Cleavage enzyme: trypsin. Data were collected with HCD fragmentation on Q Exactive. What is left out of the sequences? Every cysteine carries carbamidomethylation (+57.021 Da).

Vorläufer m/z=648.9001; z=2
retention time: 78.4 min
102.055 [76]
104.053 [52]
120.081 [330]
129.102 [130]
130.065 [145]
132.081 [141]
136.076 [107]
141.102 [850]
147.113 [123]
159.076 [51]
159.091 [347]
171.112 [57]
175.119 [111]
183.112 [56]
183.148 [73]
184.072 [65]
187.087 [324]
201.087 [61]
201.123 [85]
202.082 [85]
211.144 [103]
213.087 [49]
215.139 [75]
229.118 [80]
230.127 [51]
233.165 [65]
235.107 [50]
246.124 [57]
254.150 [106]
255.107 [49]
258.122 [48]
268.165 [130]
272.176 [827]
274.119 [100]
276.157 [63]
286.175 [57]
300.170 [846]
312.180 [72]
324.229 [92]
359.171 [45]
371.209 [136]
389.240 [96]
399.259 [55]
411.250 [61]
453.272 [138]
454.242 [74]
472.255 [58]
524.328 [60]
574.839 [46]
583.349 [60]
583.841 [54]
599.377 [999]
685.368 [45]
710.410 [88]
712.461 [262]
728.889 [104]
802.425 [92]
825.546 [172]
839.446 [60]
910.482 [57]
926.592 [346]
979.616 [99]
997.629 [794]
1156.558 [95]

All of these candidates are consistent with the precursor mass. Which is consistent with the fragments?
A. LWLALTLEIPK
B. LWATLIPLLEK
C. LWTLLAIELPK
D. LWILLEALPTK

The answer is B, LWATLIPLLEK.

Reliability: 0.99
Peak assignments: y1 147.113, y2 276.157, y3 389.240, y5 599.377, y6 712.461, y7 825.546, y8 926.592, y9 997.629, b2 300.170, b3 371.209, b4 472.255, y1-H2O 129.102, y9-H2O 979.616, y10-H2O 2+ 583.349, y10-NH3 2+ 583.841, b4-H2O 454.242, a2 272.176, int IP-CO 183.148, int IP 211.144, int TL 215.139, int WA-CO 230.127, int WA 258.122, int ATL-H2O 268.165, int ATL 286.175, int LIP 324.229, int WAT 359.171, int ATLI 399.259, int PLLE 453.272, E immonium 102.055, W immonium 159.091